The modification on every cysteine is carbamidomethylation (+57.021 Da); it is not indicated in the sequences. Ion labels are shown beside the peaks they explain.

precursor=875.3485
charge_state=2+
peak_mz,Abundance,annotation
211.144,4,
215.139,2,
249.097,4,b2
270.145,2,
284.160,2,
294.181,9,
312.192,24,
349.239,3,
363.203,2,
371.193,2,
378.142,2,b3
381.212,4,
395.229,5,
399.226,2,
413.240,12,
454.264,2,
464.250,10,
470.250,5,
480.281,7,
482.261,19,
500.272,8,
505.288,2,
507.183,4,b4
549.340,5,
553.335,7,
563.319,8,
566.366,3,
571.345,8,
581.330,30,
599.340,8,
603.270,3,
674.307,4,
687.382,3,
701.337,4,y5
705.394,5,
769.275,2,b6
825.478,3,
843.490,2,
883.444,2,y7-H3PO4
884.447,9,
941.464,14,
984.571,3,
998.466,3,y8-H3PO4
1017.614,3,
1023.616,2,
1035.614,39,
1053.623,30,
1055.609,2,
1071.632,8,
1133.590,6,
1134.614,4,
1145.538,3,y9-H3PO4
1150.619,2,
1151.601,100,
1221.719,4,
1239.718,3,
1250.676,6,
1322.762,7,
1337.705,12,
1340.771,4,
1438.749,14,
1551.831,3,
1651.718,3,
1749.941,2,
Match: (-17.03)-QHEEFDLS(+79.97)PDQWR (good, 90%)
Molecular formula: C74H101N20O28P
Calculated mass: 1748.6832 Da
Bonds covered: 5 of 12
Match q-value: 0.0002
Protein: Telomerase-binding protein EST1A (SMG6, Q86US8)
Precursor neutral mass: 1748.682 Da
Order not shown by the fragments: Q1-H2, F5-D6, L7-S8, P9-R13

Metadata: The specimen is from Homo sapiens. Digested with trypsin. Tandem mass spectra were obtained on Q Exactive HF-X. Fragments with a clear isotope pattern were recalculated as singly charged ions.